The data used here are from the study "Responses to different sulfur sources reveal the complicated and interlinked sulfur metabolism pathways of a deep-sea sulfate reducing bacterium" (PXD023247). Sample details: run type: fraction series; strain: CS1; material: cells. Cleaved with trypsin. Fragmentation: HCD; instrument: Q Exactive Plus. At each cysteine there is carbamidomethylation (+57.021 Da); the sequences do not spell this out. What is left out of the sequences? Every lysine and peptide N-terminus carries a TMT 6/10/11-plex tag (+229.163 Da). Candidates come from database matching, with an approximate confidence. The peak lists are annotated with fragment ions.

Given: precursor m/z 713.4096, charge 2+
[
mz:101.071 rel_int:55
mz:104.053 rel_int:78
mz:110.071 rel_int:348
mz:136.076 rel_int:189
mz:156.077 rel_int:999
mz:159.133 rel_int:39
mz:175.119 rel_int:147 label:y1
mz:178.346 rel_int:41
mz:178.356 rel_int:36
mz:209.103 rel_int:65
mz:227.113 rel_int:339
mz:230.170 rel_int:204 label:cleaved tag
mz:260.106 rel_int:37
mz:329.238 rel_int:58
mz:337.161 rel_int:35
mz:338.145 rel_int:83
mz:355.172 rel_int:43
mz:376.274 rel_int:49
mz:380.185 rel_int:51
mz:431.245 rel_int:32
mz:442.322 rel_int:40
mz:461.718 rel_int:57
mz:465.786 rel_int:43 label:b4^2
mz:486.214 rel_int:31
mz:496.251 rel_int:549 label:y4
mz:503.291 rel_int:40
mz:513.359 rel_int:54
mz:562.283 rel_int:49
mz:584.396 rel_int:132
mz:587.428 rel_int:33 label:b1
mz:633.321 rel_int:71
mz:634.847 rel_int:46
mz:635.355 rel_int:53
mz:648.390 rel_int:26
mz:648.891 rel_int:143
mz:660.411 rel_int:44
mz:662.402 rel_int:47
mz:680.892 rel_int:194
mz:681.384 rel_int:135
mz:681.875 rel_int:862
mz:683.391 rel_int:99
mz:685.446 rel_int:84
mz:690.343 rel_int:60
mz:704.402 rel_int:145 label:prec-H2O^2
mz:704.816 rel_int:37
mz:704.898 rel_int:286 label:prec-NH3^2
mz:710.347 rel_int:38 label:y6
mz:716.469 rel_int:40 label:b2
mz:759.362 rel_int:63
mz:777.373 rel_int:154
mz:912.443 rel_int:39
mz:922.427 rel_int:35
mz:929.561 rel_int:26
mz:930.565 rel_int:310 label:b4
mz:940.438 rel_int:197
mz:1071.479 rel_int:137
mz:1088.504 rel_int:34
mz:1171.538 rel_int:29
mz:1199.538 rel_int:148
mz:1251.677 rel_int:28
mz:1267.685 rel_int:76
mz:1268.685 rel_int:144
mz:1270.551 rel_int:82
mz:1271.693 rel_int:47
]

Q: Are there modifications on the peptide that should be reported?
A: No, nothing to report.

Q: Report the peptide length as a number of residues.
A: Peptide length = 8 residues.

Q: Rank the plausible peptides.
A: KEVDFSSR
Confidence: 0.95
Other contenders: nothing close

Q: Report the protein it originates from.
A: Chemotaxis protein (DQK91_12130, A0A6P1ZGZ8), residues 123 to 130.

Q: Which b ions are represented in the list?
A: b1, b2 and b4.